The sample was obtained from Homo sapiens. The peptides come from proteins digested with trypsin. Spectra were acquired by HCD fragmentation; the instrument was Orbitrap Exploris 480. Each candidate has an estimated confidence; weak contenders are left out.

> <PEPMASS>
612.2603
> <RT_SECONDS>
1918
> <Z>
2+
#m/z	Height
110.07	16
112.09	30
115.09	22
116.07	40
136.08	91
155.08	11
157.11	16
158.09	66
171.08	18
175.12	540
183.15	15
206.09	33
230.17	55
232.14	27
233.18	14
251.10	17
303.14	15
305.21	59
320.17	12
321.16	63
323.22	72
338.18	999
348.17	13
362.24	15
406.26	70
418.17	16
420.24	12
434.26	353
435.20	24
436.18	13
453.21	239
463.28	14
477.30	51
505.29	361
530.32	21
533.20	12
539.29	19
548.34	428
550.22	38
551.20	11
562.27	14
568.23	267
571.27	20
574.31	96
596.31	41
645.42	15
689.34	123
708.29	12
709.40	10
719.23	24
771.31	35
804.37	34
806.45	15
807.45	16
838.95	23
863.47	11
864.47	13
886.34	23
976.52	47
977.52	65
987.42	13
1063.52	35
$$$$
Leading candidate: [TMTpro]-EAC[Trioxidation]DDYR, strong, 90%
Elemental formula: C42[13C]7H75N11[15N]2O21S | Calculated mass: 1222.5097 Da | Precursor mass error: -3.0 ppm | Share of listed intensity explained: 69% | Source protein: Matrix Gla protein (MGP, P08493) | Location: 71-77 | Order not shown by the fragments: none
Fragment ions:
mz,ion
112.09,immonium R-NH3
136.08,immonium Y
157.11,y1-H2O+
158.09,y1-NH3+
175.12,y1+
305.21,cleaved tag
320.17,y2-H2O+
321.16,y2-NH3+
338.18,y2+
406.26,a1+
434.26,b1+
435.20,y3-H2O+
436.18,y3-NH3+
453.21,y3+
477.30,a2+
505.29,b2+
550.22,y4-H2O+
551.20,y4-NH3+
568.23,y4+
719.23,y5+
771.31,b4+
886.34,b5+